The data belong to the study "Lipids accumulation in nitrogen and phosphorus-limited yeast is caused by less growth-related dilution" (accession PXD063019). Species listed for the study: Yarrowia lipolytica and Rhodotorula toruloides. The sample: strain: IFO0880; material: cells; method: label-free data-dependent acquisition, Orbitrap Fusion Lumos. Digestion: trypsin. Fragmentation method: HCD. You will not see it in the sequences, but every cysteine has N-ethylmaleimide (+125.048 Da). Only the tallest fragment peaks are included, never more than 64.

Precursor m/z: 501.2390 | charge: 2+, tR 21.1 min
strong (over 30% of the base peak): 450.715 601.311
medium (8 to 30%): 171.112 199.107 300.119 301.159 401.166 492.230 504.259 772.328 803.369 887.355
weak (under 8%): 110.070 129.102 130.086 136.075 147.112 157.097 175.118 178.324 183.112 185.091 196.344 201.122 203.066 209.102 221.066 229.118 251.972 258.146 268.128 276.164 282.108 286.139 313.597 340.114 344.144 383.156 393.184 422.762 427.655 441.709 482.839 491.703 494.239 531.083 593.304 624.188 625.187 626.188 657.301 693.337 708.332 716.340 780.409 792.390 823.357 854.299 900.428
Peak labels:
ion	m/z
int PS-28	157.097
a(2)	171.112
y(1)	175.118
int PS	185.091
b(2)	199.107
int SD	203.066
a(3)	258.146
b(3)-18	268.128
y(2)	276.164
int PSD-18	282.108
b(3)	286.139
int PSD	300.119
y(5)^2+	301.159
b(4)-18	383.156
y(7)-18^2+	393.184
b(4)	401.166
y(8)-18^2+	441.709
y(8)^2+	450.715
precursor-18^2+	492.230
y(4)	504.259
y(5)	601.311
y(6)	716.340
y(7)	803.369
y(8)	900.428
Hits: {"TPSDPPMTR": "high, 99%"}
PTMs: none
Precursor error: -1.3 ppm
Matched intensity: 74%
Cleavages seen: 7 of 8
Looks chimeric with: IDDYAM[Oxidation]TR [z=2] - b(2) 229.118, b(3) 344.144, y(4) 494.239, y(5) 657.301, y(6) 772.328, y(7) 887.355